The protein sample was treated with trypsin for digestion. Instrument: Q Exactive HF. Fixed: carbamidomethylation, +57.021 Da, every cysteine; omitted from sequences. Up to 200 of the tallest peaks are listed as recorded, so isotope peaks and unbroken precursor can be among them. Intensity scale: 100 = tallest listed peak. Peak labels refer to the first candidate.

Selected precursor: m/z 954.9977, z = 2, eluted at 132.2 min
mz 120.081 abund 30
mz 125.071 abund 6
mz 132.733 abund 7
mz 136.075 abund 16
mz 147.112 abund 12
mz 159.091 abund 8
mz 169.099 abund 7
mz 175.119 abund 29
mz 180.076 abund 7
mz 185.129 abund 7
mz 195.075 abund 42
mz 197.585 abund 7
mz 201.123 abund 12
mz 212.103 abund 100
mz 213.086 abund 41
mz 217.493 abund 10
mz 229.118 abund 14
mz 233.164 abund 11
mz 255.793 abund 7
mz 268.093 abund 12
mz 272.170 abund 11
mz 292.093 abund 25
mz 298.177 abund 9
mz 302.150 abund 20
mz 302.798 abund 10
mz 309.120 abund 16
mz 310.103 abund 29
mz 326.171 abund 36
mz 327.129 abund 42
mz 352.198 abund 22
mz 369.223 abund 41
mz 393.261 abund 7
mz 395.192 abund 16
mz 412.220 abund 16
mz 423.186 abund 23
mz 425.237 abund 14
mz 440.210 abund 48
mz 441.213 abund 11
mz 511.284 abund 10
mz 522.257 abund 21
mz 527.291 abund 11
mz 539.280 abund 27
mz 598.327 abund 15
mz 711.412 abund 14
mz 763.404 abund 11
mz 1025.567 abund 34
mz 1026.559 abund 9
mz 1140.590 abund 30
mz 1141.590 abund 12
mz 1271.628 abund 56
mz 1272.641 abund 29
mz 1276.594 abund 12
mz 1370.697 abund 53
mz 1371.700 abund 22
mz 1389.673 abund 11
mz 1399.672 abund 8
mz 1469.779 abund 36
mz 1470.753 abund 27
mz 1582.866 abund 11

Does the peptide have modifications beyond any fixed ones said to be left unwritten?
No, there is none to report.

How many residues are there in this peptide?
18 amino acid residues.

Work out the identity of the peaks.
y1 (175.12), internal IA (185.13), b2-17 (195.08), internal DI-28 (201.12), b2 (212.10), internal PD (213.09), internal DI (229.12), y2 (272.17), b3-18 (309.12), b3-17 (310.10), internal PDI (326.17), b3 (327.13), y3-17 (352.20), y3 (369.22), a4 (412.22), b4-17 (423.19), internal PDIV (425.24), b4 (440.21), b4 isotope (441.21), a5 (511.28), b5-17 (522.26), y5 (527.29), b5 (539.28), y6 (598.33), y7 (711.41), y10 (1025.57), y11 (1140.59), y11 isotope (1141.59), y12 (1271.63), y12 isotope (1272.64), y13 (1370.70), y13 isotope (1371.70), y14 (1469.78), y15 (1582.87)

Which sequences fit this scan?
NPDIVVMDTNVIASAPPR
Conf.: high

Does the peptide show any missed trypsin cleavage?
No.

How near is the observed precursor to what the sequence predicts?
The m/z should be 954.9960 in theory, so the error is +1.8 ppm.